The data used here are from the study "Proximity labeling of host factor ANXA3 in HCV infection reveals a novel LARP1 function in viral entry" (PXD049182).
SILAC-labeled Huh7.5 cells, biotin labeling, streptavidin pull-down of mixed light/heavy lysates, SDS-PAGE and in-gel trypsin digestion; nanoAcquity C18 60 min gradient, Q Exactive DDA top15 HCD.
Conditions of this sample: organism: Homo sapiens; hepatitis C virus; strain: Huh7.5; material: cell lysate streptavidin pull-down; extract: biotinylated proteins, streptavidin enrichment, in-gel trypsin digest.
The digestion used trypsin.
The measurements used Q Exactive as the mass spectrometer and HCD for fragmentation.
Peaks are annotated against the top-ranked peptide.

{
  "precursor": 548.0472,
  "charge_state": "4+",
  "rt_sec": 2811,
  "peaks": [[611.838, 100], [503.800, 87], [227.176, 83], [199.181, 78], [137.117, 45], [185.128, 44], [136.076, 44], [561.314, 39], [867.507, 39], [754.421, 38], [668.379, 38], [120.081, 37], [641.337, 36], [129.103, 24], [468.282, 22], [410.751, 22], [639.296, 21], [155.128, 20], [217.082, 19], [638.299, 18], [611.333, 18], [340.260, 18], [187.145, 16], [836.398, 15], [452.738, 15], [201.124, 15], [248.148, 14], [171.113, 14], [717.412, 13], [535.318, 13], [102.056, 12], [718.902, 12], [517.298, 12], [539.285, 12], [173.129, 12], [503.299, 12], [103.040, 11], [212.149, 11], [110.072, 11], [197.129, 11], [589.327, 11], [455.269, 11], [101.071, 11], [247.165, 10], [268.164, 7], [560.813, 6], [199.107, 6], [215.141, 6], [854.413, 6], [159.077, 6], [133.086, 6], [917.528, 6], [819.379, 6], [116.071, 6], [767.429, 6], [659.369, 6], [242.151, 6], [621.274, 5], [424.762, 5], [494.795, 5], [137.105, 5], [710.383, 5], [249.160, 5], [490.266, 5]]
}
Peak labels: {"101.071": "a1", "102.056": "Imm-E", "120.081": "Imm-F", "159.077": "int(AS)", "171.113": "int(PT-CO)", "173.129": "int(SL-CO)", "185.128": "y1", "187.145": "int(TI-CO)", "197.129": "int(TI-H2O)", "199.107": "int(PT)", "201.124": "int(SL)", "215.141": "int(TI)", "217.082": "int(TD)", "247.165": "b2-H2O", "248.148": "b2-NH3", "268.164": "y4^2", "424.762": "y7^2", "468.282": "y8^2", "494.795": "y9-H2O^2", "503.800": "y9^2", "535.318": "y4", "561.314": "y10^2", "611.838": "y11^2", "638.299": "b5-H2O", "659.369": "y12-H2O^2", "668.379": "y12^2", "710.383": "y13-NH3^2", "718.902": "y13^2", "767.429": "y14^2", "836.398": "b7-H2O", "854.413": "b7"}
Match: QK[Label:13C(6)15N(2)]EFDPTITDASLSLPSR[Label:13C(6)15N(4)]R[Label:13C(6)15N(4)], probability 0.99
Mods: a heavy SILAC label on K2, a heavy SILAC label on R18 and a heavy SILAC label on R19; Elemental formula: C75[13C]18H153N17[15N]10O32; Explained intensity: 48%; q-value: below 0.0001; Protein match: Caldesmon (CALD1, Q05682); Neutral mass: 2188.160 Da